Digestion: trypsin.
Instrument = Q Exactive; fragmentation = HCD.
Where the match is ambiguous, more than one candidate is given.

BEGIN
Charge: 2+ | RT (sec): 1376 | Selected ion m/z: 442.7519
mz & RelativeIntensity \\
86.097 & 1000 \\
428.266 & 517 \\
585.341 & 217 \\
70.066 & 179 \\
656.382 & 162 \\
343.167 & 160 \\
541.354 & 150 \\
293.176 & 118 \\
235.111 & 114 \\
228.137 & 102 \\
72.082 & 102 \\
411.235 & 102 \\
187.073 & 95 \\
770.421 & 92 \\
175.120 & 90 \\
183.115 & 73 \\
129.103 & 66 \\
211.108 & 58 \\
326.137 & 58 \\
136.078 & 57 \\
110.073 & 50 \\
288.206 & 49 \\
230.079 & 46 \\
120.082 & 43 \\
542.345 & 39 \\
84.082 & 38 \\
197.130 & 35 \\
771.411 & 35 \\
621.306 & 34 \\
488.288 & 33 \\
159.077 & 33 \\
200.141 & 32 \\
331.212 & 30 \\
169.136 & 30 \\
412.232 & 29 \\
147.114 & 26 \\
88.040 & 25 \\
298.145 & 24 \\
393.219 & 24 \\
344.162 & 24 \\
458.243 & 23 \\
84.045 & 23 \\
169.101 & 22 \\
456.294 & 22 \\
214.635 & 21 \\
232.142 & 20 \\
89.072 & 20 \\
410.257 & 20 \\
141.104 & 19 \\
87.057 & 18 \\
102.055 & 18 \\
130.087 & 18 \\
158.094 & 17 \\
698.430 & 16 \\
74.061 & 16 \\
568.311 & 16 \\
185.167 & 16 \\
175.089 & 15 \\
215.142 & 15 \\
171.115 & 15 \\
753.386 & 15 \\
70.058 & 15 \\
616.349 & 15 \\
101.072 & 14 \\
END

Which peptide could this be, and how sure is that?
GEIPAELR (prob. 95%)

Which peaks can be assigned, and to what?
{"immonium P": 70.066, "immonium E-H2O": 84.045, "immonium L/I": 86.097, "immonium E": 102.055, "internal PA-CO": 141.104, "y(1)-NH3+": 158.094, "a(2)+": 159.077, "internal PA": 169.101, "y(1)+": 175.120, "b(2)+": 187.073, "y(2)+": 288.206, "y(5)++": 293.176, "internal PAE": 298.145, "y(4)+": 488.288, "y(5)-NH3+": 568.311, "y(5)+": 585.341, "y(6)+": 698.430}

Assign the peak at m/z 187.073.
Ion b(2)+ is the peak at m/z 187.073: the first 2 residues (GE), charge 1+.

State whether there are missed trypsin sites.
The peptide contains none.

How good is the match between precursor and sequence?
Calculated m/z: 442.7454; error: +14.6 ppm.

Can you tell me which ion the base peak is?
m/z 86.097 is labelled immonium L/I, which refers to the immonium ion of leucine or isoleucine.